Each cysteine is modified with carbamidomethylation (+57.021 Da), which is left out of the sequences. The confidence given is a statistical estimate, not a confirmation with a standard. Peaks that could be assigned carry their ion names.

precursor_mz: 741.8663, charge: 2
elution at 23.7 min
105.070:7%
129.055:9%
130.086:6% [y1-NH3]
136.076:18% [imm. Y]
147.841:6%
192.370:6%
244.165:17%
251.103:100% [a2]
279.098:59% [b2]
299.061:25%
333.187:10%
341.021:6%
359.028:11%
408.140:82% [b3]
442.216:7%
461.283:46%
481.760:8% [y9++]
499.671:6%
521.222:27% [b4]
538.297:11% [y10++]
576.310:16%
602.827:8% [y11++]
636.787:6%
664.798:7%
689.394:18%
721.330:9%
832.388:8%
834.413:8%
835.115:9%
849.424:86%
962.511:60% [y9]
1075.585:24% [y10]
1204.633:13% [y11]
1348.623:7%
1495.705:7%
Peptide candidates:
* YDELAGRALSEMK (90%)
Mods: none
Theoretical neutral mass: 1481.7184 Da
Mass error: -0.3 ppm
Backbone bonds with an ion: 3 of 12

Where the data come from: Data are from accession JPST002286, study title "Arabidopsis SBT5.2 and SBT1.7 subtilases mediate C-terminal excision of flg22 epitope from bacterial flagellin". Experimental condition: organism: Arabidopsis thaliana; strain: Columbia; material: native 2D gel piece of submerged culture medium; genotype: wild type; medium: B5 liquid medium with 1% sucrose; extract: in-gel Lys-C/trypsin digest. Enzyme: trypsin. Peptides were fragmented with HCD and the spectra were recorded on Q Exactive.